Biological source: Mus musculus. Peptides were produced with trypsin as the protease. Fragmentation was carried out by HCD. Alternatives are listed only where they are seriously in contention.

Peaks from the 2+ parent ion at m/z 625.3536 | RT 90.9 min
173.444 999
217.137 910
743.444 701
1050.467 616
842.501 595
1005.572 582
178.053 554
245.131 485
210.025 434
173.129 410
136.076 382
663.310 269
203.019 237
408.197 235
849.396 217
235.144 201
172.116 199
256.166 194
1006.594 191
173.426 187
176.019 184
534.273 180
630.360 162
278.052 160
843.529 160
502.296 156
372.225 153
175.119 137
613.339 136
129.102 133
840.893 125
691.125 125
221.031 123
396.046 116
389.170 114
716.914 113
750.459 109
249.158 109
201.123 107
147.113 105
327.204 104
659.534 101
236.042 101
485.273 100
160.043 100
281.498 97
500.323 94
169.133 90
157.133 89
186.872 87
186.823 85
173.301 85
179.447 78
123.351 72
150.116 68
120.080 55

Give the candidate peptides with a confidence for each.
* MLYVLQQQVK (confidence 99%)

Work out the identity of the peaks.
129.10 y1-H2O, 136.08 imm(Y), 147.11 y1, 217.14 a2, 245.13 b2, 372.23 y6++, 408.20 b3, 485.27 y4-NH3, 502.30 y4, 613.34 y5-NH3, 630.36 y5, 743.44 y6, 842.50 y7, 1005.57 y8

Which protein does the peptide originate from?
Protein moonraker (Kiaa0753, Q6A000), residues 260 to 269 (other genes whose proteins hold it: 1).

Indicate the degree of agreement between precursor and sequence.
The m/z calculates to 625.3523, so the error is +2.1 ppm.

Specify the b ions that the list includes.
b2 and b3.

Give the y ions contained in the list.
y1, y4, y5, y6, y7 and y8.